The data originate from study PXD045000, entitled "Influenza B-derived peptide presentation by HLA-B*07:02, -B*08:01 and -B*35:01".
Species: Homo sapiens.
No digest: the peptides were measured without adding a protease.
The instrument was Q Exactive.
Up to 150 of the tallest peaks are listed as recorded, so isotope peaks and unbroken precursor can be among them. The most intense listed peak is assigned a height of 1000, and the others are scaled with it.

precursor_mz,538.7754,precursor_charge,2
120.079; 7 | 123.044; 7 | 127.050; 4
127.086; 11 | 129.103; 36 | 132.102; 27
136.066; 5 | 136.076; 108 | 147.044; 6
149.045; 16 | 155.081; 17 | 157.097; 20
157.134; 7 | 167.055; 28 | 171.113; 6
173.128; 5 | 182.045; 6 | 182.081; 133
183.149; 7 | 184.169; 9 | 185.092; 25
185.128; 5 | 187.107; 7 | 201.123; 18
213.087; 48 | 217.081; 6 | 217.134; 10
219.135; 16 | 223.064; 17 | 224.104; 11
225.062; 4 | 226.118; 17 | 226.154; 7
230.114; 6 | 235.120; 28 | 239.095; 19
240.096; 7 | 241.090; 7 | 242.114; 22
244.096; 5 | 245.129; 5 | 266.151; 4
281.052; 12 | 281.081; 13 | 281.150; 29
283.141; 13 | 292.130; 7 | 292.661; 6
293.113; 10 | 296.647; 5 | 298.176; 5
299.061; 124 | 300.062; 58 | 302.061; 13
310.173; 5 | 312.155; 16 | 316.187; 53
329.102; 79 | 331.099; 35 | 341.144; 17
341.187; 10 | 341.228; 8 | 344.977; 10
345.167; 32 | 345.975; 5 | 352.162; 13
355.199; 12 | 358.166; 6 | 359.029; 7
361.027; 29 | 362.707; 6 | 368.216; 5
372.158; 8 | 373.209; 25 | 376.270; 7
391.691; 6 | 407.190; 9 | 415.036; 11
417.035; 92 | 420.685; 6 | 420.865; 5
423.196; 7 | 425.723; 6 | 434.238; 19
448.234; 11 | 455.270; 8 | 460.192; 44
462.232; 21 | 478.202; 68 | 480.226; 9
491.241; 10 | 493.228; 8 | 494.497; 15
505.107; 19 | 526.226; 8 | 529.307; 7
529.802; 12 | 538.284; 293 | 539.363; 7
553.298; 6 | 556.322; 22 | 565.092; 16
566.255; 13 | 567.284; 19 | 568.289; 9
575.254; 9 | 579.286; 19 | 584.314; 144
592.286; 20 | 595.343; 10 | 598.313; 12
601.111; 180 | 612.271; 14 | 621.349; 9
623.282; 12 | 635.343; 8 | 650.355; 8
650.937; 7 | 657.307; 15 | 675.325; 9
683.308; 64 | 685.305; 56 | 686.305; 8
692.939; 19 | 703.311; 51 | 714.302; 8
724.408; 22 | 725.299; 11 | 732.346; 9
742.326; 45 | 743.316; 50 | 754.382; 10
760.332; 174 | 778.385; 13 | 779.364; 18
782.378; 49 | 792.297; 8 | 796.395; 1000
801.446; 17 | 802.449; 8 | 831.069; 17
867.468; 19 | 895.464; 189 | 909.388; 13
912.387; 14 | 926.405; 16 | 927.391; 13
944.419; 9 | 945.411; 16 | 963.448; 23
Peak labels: 182.081: y1+, 281.150: y2+, 493.228: y4+, 963.448: y8+, 185.128: b2+, 341.228: b3+, 455.270: b4+, 584.314: b5+, 292.661: b5++, 341.187: b6++, 796.395: b7+, 895.464: b8+, 448.234: b8++, 219.135: b4-H2O++, 567.284: b5-NH3+, 778.385: b7-H2O+, 779.364: b7-NH3+, 157.134: a2+, 556.322: a5+, 867.468: a8+, 185.092: internal-PD-CO, 213.087: internal-PD, 312.155: internal-PDV, 341.144: internal-NEP, 136.076: imm(Y), 568.289: b5-NH3+ iso1
Proposed sequence: IARNEPDVY
Reliability: 99%
PTMs: none
Monoisotopic mass: 1075.5298 Da
Mass error: +6.0 ppm
Matched intensity: 41%
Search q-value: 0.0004
Protein match: Dynactin subunit 2 (DCTN2, Q13561)
Residues: 12-20
Residues whose order the peaks leave open: none